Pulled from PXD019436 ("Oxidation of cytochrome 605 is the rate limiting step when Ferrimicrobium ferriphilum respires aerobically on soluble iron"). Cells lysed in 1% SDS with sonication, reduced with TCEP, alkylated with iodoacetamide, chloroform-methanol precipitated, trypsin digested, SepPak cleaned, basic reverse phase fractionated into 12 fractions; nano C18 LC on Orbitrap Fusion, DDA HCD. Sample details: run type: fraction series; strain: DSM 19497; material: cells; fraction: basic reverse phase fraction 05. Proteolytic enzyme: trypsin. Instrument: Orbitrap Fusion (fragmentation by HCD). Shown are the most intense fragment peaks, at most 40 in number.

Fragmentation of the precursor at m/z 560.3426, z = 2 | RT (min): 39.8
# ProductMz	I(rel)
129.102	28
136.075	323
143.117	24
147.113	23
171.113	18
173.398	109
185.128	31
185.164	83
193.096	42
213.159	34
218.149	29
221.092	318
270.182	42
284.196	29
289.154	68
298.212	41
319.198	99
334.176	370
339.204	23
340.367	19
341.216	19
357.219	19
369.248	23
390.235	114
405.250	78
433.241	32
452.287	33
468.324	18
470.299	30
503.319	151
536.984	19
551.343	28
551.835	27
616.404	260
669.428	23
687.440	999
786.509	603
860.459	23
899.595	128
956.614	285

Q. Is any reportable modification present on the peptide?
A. No.

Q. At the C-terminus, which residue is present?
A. K, that is, lysine.

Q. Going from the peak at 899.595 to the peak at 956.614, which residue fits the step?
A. The step is 57.019; glycine (G) has residue mass 57.021 and matches it.

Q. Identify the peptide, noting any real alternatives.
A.
- YGLVALLATAK (confidence 99%)

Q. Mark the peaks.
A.
147.113 y(1)
218.149 y(2)
319.198 y(3)
390.235 y(4)
503.319 y(5)
616.404 y(6)
687.440 y(7)
786.509 y(8)
899.595 y(9)
956.614 y(10)
221.092 b(2)
334.176 b(3)
433.241 b(4)
129.102 y(1)-H2O
669.428 y(7)-H2O
470.299 y(10)-NH3 2+
193.096 a(2)
405.250 a(4)
551.835 p-NH3 2+
143.117 internal-GL-CO
171.113 internal-GL
185.128 internal-AL
185.164 internal-LV-CO
213.159 internal-LV
270.182 internal-GLV
284.196 internal-LVA
298.212 internal-ALL
341.216 internal-GLVA
369.248 internal-ALLA
136.075 imm. Y

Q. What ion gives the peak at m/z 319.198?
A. The ion at m/z 319.198 is y(3), corresponding to the last 3 residues (TAK), charge 1+.